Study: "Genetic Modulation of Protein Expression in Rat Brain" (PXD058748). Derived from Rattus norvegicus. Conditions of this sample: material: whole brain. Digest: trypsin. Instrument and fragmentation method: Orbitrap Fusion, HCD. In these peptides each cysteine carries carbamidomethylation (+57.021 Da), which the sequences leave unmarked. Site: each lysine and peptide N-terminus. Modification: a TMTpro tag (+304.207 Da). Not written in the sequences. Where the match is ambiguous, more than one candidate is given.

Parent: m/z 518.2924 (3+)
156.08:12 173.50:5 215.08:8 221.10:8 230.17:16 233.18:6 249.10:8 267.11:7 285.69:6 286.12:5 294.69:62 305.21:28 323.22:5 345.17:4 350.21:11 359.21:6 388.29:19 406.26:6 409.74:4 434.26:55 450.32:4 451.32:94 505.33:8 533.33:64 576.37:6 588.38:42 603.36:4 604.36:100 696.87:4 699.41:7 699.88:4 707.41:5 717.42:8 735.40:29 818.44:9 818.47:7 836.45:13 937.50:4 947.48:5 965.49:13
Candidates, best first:
- EVAMTEHK	99%
Modifications: only the fixed ones; Chemical formula: C55[13C]14H115N13[15N]4O20S; Calculated mass: 1551.8576 Da; Intensity explained: 85%; Bonds covered: 7 of 7; Source protein: Sodium/potassium-transporting ATPase subunit alpha-3 (Atp1a3, P06687); Protein positions: 28-35; Protein's organism: Rattus norvegicus; Stretches of unproven order: none
Peak assignments:
156.08 12 unassigned
173.50 5 unassigned
215.08 8 unassigned
221.10 8 unassigned
230.17 16 unassigned
233.18 6 unassigned
249.10 8 int. EH-H2O
267.11 7 int. EH
285.69 6 unassigned
286.12 5 unassigned
294.69 62 y(2)++
305.21 28 intact tag
323.22 5 unassigned
345.17 4 unassigned
350.21 11 y(3)-H2O++
359.21 6 y(3)++
388.29 19 unassigned
406.26 6 a(1)
409.74 4 y(4)++
434.26 55 b(1)
450.32 4 unassigned
451.32 94 y(1)
505.33 8 a(2)
533.33 64 b(2)
576.37 6 a(3)
588.38 42 y(2)
603.36 4 unassigned
604.36 100 b(3)
696.87 4 unassigned
699.41 7 y(3)-H2O
699.88 4 unassigned
707.41 5 a(4)
717.42 8 y(3)
735.40 29 b(4)
818.44 9 b(5)-H2O
818.47 7 y(4)
836.45 13 b(5)
937.50 4 a(6)
947.48 5 b(6)-H2O
965.49 13 b(6)